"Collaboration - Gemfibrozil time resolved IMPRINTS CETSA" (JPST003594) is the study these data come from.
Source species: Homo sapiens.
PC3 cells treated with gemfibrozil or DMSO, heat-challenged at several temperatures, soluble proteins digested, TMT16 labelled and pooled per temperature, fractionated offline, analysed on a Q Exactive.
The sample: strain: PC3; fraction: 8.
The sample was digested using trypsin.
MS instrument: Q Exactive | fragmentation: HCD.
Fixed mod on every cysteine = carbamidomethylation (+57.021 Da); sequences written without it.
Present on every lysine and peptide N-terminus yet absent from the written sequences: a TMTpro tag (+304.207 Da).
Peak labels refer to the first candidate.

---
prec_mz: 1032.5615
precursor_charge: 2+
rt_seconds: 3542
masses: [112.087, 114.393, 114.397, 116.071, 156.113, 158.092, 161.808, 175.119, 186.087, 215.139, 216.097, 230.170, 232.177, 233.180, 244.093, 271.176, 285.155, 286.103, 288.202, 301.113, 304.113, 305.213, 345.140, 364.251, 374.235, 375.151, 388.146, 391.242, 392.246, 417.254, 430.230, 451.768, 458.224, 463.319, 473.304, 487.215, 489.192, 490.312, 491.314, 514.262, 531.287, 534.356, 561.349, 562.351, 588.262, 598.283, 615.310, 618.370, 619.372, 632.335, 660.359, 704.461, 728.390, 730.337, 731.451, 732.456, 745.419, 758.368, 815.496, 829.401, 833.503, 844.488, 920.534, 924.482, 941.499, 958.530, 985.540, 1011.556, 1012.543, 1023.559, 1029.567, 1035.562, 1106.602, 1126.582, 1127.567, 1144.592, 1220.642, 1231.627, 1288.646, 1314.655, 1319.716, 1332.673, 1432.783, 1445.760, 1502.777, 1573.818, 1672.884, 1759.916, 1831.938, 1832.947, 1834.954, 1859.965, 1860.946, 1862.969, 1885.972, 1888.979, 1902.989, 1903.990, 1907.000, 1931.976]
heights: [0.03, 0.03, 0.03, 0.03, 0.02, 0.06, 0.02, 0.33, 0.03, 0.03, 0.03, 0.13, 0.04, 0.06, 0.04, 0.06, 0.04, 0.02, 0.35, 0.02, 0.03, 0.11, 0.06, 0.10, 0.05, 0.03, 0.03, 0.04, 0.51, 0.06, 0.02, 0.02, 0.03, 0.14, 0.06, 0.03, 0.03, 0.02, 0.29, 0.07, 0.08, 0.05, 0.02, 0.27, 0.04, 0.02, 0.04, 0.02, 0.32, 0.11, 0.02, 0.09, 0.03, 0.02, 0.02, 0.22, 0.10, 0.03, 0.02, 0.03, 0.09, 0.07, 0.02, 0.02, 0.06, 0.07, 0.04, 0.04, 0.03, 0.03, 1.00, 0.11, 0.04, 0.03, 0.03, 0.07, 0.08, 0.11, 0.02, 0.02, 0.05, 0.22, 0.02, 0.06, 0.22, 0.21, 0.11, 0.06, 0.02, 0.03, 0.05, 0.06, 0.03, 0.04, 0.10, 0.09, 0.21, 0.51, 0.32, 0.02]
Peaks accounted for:
175.12 y1
288.20 y2
531.29 y4
632.34 y5
745.42 y6
844.49 y7
958.53 y8
1029.57 y9
1144.59 y10
1231.63 y11
1332.67 y12
1445.76 y13
1502.78 y14
1573.82 y15
1672.88 y16
392.25 b1
491.31 b2
562.35 b3
619.37 b4
732.46 b5
833.50 b6
920.53 b7
1035.56 b8
1106.60 b9
1220.64 b10
1319.72 b11
1432.78 b12
158.09 y1-NH3
271.18 y2-NH3
514.26 y4-NH3
615.31 y5-NH3
728.39 y6-NH3
941.50 y8-NH3
1011.56 y9-H2O
1012.54 y9-NH3
1126.58 y10-H2O
1127.57 y10-NH3
1314.66 y12-H2O
473.30 b2-H2O
815.50 b6-H2O
364.25 a1
463.32 a2
534.36 a3
704.46 a5
1023.56 prec-H2O++
186.09 int AN
215.14 int IT
216.10 int TN
244.09 int NE
285.16 int ANV
286.10 int TSD-H2O
301.11 int DAN
304.11 int TSD
345.14 int TNE
375.15 int TSDA
388.15 int SDAN
458.22 int LTNE
112.09 immonium R-NH3
305.21 tag ion
Best hit: SVAGITSDANVLTNELR
Chance of being right: 0.99
Other possibilities: n/a
Modifications: only the fixed ones
Chemical formula: C81[13C]7H151N23[15N]2O31
Explained intensity: 73%
Backbone bonds with an ion: 15 of 16
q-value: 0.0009
Protein's organism: Homo sapiens
Termini: one end was not made by the enzyme
Residues whose order the peaks leave open: N14-E15